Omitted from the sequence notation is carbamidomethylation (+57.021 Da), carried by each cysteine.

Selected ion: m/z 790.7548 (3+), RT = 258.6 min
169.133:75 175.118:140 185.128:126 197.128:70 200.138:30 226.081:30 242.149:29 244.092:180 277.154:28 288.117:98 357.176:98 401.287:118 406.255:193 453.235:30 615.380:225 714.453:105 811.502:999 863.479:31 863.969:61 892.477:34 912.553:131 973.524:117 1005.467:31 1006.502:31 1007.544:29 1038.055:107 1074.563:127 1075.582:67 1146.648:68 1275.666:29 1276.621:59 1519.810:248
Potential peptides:
1. QDILLMHPFESFTPVVDLLR | firm
Formula: C110H172N26O30S
Mass error: -1.2 ppm
Share of listed intensity explained: 73%
Backbone bonds with an ion: 10 of 19
Protein's organism: Pseudomonas putida
Residues whose order the peaks leave open: Q1-D2, L4-H7, P8-E10, S11-F12, V16-D17
Annotated peaks:
y(7)	811.502
y(13)	1519.810
y(5)	615.380
y(7)²⁺	406.255
b(2)	244.092
y(1)	175.118
y(8)	912.553
y(3)	401.287
y(6)	714.453
b(3)	357.176
int. PV-CO	169.133
int. PV	197.128
y(10)	1146.648
b(4)-NH3	453.235
b(2)-H2O	226.081
y(17)²⁺	1007.544

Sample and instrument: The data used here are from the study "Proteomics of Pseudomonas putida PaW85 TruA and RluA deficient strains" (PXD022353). The sample was obtained from Pseudomonas putida KT2440. Experimental condition: strain: PaW85 (KT2440 isogenic); material: whole cells; genotype: rluA deletion; medium: M9 glucose + casamino acids; time: mid-log phase. The protease here was trypsin. Measurements were performed with LTQ Orbitrap XL as the instrument.